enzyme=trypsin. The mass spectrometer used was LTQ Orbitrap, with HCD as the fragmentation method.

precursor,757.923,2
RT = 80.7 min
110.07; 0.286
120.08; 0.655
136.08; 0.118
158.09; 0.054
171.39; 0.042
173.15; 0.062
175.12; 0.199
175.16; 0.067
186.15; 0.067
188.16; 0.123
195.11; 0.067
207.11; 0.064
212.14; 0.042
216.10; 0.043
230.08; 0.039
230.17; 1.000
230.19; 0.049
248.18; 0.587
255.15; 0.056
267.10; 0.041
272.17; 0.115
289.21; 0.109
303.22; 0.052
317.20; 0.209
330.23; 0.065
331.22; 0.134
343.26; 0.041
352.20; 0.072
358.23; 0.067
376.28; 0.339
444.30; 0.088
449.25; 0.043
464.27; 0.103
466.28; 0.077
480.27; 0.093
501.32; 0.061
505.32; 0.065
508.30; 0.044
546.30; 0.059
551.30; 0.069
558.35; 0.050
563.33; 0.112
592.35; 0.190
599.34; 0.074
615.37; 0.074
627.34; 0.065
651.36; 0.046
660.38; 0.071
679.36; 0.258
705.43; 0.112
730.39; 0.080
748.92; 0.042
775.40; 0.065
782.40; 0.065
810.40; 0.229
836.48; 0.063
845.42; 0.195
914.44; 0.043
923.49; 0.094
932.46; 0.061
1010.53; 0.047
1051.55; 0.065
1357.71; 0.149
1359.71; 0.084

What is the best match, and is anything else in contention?
* [TMT6plex]-SFSQMISEK[TMT6plex], probability 99%

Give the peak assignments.
376.28	y1
505.32	y2
592.35	y3
705.43	y4
836.48	y5
317.20	b1
464.27	b2
551.30	b3
679.36	b4
810.40	b5
923.49	b6
289.21	a1
651.36	a4
782.40	a5
748.92	precursor-H2O++
120.08	F immonium
230.17	tag ion

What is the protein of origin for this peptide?
Unconventional myosin-IXb (MYO9B, Q13459), residues 1043 to 1051.